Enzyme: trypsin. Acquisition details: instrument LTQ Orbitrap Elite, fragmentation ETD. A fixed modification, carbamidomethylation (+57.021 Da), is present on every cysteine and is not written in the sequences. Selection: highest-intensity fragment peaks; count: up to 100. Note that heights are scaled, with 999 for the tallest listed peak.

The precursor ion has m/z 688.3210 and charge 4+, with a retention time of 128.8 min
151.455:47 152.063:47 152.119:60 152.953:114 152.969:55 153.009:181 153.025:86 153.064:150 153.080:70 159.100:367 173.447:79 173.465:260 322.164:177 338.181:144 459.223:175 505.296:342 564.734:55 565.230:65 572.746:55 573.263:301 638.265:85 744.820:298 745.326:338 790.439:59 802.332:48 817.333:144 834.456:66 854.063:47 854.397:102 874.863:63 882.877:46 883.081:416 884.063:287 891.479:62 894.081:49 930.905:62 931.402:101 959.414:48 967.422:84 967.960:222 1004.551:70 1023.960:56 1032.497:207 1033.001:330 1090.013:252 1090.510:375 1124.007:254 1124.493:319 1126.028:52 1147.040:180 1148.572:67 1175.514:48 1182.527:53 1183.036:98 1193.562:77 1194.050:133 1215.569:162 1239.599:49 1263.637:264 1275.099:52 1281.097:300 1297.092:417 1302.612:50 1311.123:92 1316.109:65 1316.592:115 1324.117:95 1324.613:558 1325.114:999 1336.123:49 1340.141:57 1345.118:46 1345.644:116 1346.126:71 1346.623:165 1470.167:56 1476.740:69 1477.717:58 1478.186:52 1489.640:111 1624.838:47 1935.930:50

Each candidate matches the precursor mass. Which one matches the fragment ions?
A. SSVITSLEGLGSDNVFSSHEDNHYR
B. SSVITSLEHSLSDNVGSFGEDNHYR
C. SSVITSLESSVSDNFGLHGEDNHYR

The peptide is SSVITSLEGLGSDNVFSSHEDNHYR (A). Count of matched c and z ions: 27 for A, 18 for B and 19 for C.

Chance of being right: 0.99
Marked peaks: 1297.09 is c24(2+), 883.08 is z24(3+), 1090.51 is c21(2+) isotope, 159.10 is z1, 505.30 is c5, 745.33 is z12(2+) isotope, 1033.00 is c20(2+) isotope, 573.26 is z4, 744.82 is z12(2+), 1263.64 is c13, 1124.01 is z20(2+), 1090.01 is c21(2+), 967.96 is c19(2+), 1032.50 is c20(2+), 1147.04 is c22(2+), 322.16 is z2, 459.22 is z3, 1215.57 is c23(2+), 338.18 is y2, 817.33 is z6, 1489.64 is z12+1, 854.40 is z23(3+) isotope, 931.40 is z16(2+) isotope, 1324.12 is z24(2+), 638.27 is z10(2+), 1004.55 is c10, 1476.74 is c15, 834.46 is c8, 930.91 is z16(2+), 891.48 is c9, 564.73 is z9(2+), 802.33 is z13(2+), 959.41 is z17(2+), 854.06 is z23(3+)